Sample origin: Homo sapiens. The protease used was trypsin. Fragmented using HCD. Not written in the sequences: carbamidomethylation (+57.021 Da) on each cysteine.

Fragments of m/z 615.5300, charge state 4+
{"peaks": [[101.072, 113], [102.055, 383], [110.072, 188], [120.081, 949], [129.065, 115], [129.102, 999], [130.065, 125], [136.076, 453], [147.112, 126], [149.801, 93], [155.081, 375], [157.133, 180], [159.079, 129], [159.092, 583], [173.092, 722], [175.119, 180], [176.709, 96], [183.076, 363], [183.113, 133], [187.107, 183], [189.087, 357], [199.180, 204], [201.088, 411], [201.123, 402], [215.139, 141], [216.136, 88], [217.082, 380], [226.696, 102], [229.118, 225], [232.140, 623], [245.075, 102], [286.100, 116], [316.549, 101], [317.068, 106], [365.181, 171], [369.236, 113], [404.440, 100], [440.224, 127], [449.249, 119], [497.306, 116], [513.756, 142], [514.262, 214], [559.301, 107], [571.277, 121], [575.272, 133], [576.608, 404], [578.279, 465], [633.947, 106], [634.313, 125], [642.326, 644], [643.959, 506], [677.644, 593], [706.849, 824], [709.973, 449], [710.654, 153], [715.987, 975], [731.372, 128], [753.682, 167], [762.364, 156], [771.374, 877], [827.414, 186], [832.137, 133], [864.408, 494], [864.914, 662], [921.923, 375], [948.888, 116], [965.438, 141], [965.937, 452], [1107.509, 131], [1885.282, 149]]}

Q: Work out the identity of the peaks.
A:
ion	m/z
y1	175.119
y2	232.140
y8^2+	440.224
y9^2+	513.756
y10^2+	578.279
y11^2+	642.326
y12^2+	706.849
y13^2+	771.374
y14^2+	864.408
y14^3+	576.608
y15^2+	921.923
y16^2+	965.438
y16^3+	643.959
y17^3+	677.644
y18^3+	715.987
y19^3+	753.682
b2	201.088
y13-H2O^2+	762.364
b2-H2O	183.076
a1	102.055
a2	173.092
int TS	189.087
int LD-CO	201.123
int DT	217.082
int LD	229.118
imm F	120.081
imm W	159.092
y14^2+ isotope	864.914

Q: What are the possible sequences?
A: EALDTSDWEEKEFGFRGTEGR
Match probability: 90%
Next best: none in contention